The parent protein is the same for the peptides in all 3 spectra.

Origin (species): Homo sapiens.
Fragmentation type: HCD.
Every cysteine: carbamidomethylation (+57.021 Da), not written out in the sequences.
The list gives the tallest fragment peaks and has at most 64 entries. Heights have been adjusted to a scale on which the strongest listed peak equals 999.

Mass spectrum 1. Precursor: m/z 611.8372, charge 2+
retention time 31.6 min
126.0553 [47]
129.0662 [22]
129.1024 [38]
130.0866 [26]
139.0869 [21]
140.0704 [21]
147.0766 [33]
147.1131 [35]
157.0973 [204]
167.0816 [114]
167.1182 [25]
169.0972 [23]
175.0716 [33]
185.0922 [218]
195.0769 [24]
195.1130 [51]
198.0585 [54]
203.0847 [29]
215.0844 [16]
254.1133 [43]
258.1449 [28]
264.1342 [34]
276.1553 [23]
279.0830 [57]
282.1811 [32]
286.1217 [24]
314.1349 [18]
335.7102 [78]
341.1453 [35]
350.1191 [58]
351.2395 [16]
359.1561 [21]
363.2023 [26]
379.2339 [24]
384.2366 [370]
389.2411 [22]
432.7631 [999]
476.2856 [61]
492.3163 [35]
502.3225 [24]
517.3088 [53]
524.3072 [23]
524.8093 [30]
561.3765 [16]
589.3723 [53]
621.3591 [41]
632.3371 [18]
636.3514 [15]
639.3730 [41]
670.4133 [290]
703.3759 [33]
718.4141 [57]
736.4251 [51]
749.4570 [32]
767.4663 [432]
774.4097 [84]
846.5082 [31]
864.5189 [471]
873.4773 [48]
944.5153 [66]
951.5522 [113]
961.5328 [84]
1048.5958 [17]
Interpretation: SSPSPPPALLEK, probability 0.99
Peak annotations:
126.0553 [47] ?
129.0662 [22] ?
129.1024 [38] y1-H2O
130.0866 [26] y1-NH3
139.0869 [21] ?
140.0704 [21] ?
147.0766 [33] a2
147.1131 [35] y1
157.0973 [204] internal-SP-CO
167.0816 [114] internal-SP-H2O
167.1182 [25] internal-PP-CO
169.0972 [23] internal-PA
175.0716 [33] b2
185.0922 [218] internal-SP
195.0769 [24] ?
195.1130 [51] internal-PP
198.0585 [54] ?
203.0847 [29] ?
215.0844 [16] ?
254.1133 [43] b3-H2O
258.1449 [28] y2-H2O
264.1342 [34] ?
276.1553 [23] y2
279.0830 [57] ?
282.1811 [32] internal-PAL
286.1217 [24] ?
314.1349 [18] ?
335.7102 [78] y6^2+
341.1453 [35] b4-H2O
350.1191 [58] ?
351.2395 [16] ?
359.1561 [21] b4
363.2023 [26] internal-PPPA
379.2339 [24] internal-PPAL
384.2366 [370] y7^2+
389.2411 [22] y3
432.7631 [999] y8^2+
476.2856 [61] internal-PPPAL
492.3163 [35] internal-PPALL
502.3225 [24] y4
517.3088 [53] ?
524.3072 [23] internal-PALLE
524.8093 [30] y10^2+
561.3765 [16] ?
589.3723 [53] internal-PPPALL
621.3591 [41] internal-PPALLE
632.3371 [18] ?
636.3514 [15] ?
639.3730 [41] ?
670.4133 [290] y6
703.3759 [33] ?
718.4141 [57] ?
736.4251 [51] ?
749.4570 [32] y7-H2O
767.4663 [432] y7
774.4097 [84] ?
846.5082 [31] y8-H2O
864.5189 [471] y8
873.4773 [48] ?
944.5153 [66] ?
951.5522 [113] y9
961.5328 [84] ?
1048.5958 [17] y10

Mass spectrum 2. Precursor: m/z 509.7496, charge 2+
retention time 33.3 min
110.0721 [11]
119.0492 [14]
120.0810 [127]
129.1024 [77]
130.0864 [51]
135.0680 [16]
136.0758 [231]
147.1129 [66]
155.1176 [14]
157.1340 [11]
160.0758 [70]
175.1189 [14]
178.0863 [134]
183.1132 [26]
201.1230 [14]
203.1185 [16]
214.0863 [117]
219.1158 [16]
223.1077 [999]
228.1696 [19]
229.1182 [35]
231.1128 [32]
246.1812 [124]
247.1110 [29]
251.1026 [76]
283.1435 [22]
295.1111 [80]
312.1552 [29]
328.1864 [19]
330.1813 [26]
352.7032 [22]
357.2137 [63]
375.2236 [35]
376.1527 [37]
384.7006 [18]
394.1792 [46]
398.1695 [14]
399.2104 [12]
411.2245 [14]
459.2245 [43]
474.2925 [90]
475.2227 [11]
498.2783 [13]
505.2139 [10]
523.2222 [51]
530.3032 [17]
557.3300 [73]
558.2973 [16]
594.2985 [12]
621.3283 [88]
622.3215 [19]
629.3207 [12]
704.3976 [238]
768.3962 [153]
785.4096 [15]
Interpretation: SYFM[Oxidation]VEVK, probability 0.99
Peak annotations:
110.0721 [11] ?
119.0492 [14] ?
120.0810 [127] F immonium
129.1024 [77] y1-H2O
130.0864 [51] y1-NH3
135.0680 [16] ?
136.0758 [231] Y immonium
147.1129 [66] y1
155.1176 [14] ?
157.1340 [11] ?
160.0758 [70] ?
175.1189 [14] ?
178.0863 [134] ?
183.1132 [26] ?
201.1230 [14] internal-VE-CO
203.1185 [16] ?
214.0863 [117] ?
219.1158 [16] internal-M[Oxidation]V-CO
223.1077 [999] a2
228.1696 [19] y2-H2O
229.1182 [35] internal-VE
231.1128 [32] ?
246.1812 [124] y2
247.1110 [29] internal-M[Oxidation]V
251.1026 [76] b2
283.1435 [22] ?
295.1111 [80] internal-FM[Oxidation]
312.1552 [29] ?
328.1864 [19] internal-VEV
330.1813 [26] ?
352.7032 [22] y6-CH4SO^2+
357.2137 [63] y3-H2O
375.2236 [35] y3
376.1527 [37] internal-M[Oxidation]VE
384.7006 [18] y6^2+
394.1792 [46] internal-FM[Oxidation]V
398.1695 [14] b3
399.2104 [12] ?
411.2245 [14] ?
459.2245 [43] ?
474.2925 [90] y4
475.2227 [11] internal-M[Oxidation]VEV
498.2783 [13] ?
505.2139 [10] ?
523.2222 [51] internal-FM[Oxidation]VE
530.3032 [17] ?
557.3300 [73] y5-CH4SO
558.2973 [16] ?
594.2985 [12] ?
621.3283 [88] y5
622.3215 [19] ?
629.3207 [12] ?
704.3976 [238] y6-CH4SO
768.3962 [153] y6
785.4096 [15] ?

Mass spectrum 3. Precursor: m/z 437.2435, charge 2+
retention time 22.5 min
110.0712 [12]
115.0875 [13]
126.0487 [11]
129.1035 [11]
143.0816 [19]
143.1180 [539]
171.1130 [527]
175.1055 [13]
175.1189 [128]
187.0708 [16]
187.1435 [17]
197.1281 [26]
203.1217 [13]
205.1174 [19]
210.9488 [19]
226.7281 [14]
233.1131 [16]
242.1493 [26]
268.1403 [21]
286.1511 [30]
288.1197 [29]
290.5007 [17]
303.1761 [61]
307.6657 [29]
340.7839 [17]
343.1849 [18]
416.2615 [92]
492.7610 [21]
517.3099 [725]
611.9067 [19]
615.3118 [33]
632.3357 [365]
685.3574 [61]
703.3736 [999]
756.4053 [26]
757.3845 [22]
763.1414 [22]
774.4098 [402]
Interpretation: VAADTLQR, probability 0.99
Peak annotations:
110.0712 [12] ?
115.0875 [13] internal-AA-CO
126.0487 [11] ?
129.1035 [11] ?
143.0816 [19] internal-AA
143.1180 [539] a2
171.1130 [527] b2
175.1055 [13] ?
175.1189 [128] y1
187.0708 [16] internal-AD
187.1435 [17] ?
197.1281 [26] ?
203.1217 [13] ?
205.1174 [19] ?
210.9488 [19] ?
226.7281 [14] ?
233.1131 [16] ?
242.1493 [26] b3
268.1403 [21] ?
286.1511 [30] y2-NH3
288.1197 [29] internal-ADT
290.5007 [17] ?
303.1761 [61] y2
307.6657 [29] y5-H2O^2+
340.7839 [17] ?
343.1849 [18] y6-H2O^2+
416.2615 [92] y3
492.7610 [21] ?
517.3099 [725] y4
611.9067 [19] ?
615.3118 [33] y5-NH3
632.3357 [365] y5
685.3574 [61] y6-H2O
703.3736 [999] y6
756.4053 [26] y7-H2O
757.3845 [22] y7-NH3
763.1414 [22] ?
774.4098 [402] y7

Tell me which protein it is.
Beta-Ala-His dipeptidase (CNDP1, Q96KN2).

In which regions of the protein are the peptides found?
SSPSPPPALLEK (26-37), VAADTLQR (80-87), SYFMVEVK (247-254).

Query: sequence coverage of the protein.
The coverage comes to 28 of 507 residues, or 6%.